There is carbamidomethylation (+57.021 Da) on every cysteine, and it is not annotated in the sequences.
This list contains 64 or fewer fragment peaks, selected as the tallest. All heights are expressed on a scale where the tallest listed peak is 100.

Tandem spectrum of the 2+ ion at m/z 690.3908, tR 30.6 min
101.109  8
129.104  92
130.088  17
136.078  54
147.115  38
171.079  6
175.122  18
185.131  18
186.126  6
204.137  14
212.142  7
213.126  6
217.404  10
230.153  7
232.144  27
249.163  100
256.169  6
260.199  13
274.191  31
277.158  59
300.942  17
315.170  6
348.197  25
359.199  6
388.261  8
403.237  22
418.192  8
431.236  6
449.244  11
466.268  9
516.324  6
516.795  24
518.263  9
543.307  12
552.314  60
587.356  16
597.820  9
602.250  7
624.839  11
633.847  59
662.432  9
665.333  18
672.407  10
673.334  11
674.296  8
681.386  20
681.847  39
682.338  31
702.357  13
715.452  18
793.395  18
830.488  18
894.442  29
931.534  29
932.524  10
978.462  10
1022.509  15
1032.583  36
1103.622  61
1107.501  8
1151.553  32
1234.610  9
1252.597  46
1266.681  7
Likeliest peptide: IYATTDKAQGALK
Match confidence: 99%
PTMs: none; Chemical formula: C61H102N16O20; Mass error: +15.5 ppm; Bonds covered: 11 of 12; Protein: Glucose-6-phosphate isomerase (pgi, A0AAW9K0W1); Residues: 175-187; Neutral mass: 1378.767 Da
Interpreted peaks: y1 at 147.115 | y2 at 260.199 | y4 at 388.261 | y5 at 516.324 | y6 at 587.356 | y7 at 715.452 | y8 at 830.488 | y9 at 931.534 | y9++ at 466.268 | y10 at 1032.583 | y10++ at 516.795 | y11 at 1103.622 | y11++ at 552.314 | y12 at 1266.681 | y12++ at 633.847 | b2 at 277.158 | b3 at 348.197 | b4 at 449.244 | b6 at 665.333 | y1-H2O at 129.104 | y1-NH3 at 130.088 | y11-H2O++ at 543.307 | y12-H2O++ at 624.839 | b4-H2O at 431.236 | a2 at 249.163 | precursor-H2O++ at 681.386 | internal-AL at 185.131 | internal-DKA at 315.170 | Imm-K at 101.109 | Imm-Y at 136.078
Probably mixed in: KTEQTQFDEVR (2+), giving y1 at 175.122 | b2 at 230.153 | y2 at 274.191 | b3 at 359.199 | y3 at 403.237 | y4 at 518.263 | y6 at 793.395 | y7 at 894.442 | b8 at 978.462 | y8 at 1022.509 | y9 at 1151.553 | y10 at 1252.597

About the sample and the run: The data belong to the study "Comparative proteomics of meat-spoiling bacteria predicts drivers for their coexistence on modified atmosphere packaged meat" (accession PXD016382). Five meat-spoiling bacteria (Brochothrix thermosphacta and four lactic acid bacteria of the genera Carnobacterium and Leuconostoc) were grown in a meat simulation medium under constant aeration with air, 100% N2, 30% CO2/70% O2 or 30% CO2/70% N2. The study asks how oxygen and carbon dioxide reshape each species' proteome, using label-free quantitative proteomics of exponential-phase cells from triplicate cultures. The sample: material: bacterial cells; medium: meat simulation medium; time: exponential growth phase. Digestion of the proteins employed trypsin. Spectra were acquired by HCD fragmentation; the instrument was Q Exactive HF-X.